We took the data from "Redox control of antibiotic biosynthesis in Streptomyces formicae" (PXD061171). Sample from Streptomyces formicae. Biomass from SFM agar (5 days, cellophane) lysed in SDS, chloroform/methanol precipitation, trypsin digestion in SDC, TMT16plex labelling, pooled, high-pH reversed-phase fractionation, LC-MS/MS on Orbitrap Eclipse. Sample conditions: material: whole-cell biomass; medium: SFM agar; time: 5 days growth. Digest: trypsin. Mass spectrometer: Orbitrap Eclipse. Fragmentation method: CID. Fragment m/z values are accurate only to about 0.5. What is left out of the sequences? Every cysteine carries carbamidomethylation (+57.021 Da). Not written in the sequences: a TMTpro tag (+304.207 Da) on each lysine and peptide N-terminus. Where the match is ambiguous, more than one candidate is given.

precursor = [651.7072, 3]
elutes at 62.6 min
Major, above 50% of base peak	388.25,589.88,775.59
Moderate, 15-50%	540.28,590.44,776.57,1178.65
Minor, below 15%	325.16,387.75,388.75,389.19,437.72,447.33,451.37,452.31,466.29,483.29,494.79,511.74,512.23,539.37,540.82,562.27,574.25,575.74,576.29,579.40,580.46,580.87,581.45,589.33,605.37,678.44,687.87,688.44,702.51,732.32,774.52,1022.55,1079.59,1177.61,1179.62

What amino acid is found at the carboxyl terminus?
Lysine, i.e. K.

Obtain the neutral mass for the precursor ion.
The neutral mass is 1952.100 Da, from (m/z − 1.00728) × 3.

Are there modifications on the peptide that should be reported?
No, nothing to report.

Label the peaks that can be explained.
y(4)++	388.25
y(5)++	437.72
b(2)	447.33
y(1)	451.37
y(1) iso1	452.31
b(7)++	483.29
b(8)++	511.74
b(9)++	540.28
y(2)	579.40
y(2) iso1	580.46
b(10)++	589.88
b(4)	605.37
b(12)++	687.87
y(4)	775.59
y(4) iso1	776.57
b(8)	1022.55
b(9)	1079.59
b(10)	1178.65
b(10) iso1	1179.62

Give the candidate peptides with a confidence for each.
1. AASASCLGGVPVQK [almost certain]

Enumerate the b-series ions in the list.
b2, b4, b7, b8, b9, b10 and b12.